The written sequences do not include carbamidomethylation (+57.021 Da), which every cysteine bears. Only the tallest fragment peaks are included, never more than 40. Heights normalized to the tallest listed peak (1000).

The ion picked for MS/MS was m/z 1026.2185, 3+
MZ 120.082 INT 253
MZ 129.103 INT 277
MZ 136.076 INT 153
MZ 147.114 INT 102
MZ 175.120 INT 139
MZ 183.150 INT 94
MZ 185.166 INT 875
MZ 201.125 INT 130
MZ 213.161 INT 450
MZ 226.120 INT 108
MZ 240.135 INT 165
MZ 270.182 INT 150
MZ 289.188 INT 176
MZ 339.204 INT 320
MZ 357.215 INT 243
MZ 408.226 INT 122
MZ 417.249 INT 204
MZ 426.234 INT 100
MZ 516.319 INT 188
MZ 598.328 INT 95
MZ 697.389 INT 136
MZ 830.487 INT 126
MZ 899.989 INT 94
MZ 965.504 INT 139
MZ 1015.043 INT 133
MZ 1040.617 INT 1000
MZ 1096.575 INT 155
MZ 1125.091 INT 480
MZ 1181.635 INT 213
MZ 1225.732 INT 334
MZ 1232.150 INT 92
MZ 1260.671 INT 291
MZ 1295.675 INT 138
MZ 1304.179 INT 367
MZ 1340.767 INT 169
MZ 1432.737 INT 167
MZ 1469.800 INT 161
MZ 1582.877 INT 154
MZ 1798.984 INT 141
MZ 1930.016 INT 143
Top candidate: IVGSLSGTLGYVMSELEDGKPLSQVVQAAK 99%
Modified residues: none | Formula: C135H226N34O45S | Calculated mass: 3075.6162 Da | Error: +5.7 ppm | Intensity explained: 88% | Backbone bonds with an ion: 22 of 29 | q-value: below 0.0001 | Residues whose order the peaks leave open: I1-V2, S14-E15, G19-K20, P21-L22, S23-V25
Assignments:
1040.617	y10
185.166	a2
1125.091	y21++
213.161	b2
1304.179	y25++
1225.732	y12
339.204	b4-H2O
1260.671	y24++
129.103	y1-H2O
357.215	b4
1181.635	y22++
417.249	y4
516.319	y5
289.188	y3
1340.767	y13
1432.737	y28++
1469.800	y14
1096.575	y20++
1582.877	y15
136.076	Imm-Y
270.182	b3
1930.016	y18
1798.984	y17
965.504	y18++
1295.675	y25-NH3++
697.389	b8-H2O
1015.043	y19++
201.125	y2-NH3
830.487	y8
147.114	y1
899.989	y17++
1232.150	y23++

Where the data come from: Sample: Arabidopsis thaliana. Sample details: strain: Col-0; genotype: wild type; material: seedlings (cotyledons); treatment: lincomycin; time: 6 days after sowing; extract: soluble protein fraction. Digested with trypsin. MS instrument: Q Exactive.